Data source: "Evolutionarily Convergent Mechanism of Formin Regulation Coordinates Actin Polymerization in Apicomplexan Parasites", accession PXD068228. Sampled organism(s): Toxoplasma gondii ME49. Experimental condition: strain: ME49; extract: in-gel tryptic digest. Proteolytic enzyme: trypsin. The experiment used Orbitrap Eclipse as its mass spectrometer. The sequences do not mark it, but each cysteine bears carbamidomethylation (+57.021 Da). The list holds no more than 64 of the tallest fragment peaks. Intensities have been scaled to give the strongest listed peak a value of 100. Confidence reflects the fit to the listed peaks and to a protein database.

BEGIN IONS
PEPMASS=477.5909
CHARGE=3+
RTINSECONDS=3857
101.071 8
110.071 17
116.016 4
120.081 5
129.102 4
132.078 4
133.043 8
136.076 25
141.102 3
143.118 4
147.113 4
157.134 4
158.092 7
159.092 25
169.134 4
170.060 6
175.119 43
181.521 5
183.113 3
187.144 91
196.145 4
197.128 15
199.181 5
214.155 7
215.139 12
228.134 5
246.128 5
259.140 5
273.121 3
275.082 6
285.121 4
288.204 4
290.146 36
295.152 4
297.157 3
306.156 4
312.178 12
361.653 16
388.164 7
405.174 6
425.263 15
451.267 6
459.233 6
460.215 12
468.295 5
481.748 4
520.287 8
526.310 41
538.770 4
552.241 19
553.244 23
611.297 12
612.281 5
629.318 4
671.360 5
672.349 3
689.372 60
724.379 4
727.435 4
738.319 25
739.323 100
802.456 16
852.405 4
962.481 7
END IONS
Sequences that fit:
#1 QLLNCLYTLHR, 99%
Modified residues: only the fixed ones
Calculated mass: 1429.7500 Da
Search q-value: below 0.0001
Taxon: Toxoplasma gondii
Measured neutral mass: 1429.751 Da
Residues whose order the peaks leave open: Q1-L3
Fragment assignments: a1 at 101.07; Imm-H at 110.07; Imm-C(cam) at 133.04; Imm-Y at 136.08; y1-NH3 at 158.09; y1 at 175.12; a2 at 214.16; y2-NH3 at 295.15; y2 at 312.18; int. LNC at 388.16; y3 at 425.26; b4-H2O at 451.27; y7^2+ at 481.75; y4 at 526.31; y8^2+ at 538.77; b5-H2O at 611.30; b5-NH3 at 612.28; y5-H2O at 671.36; y5-NH3 at 672.35; y5 at 689.37; b6-H2O at 724.38; y6 at 802.46; y7 at 962.48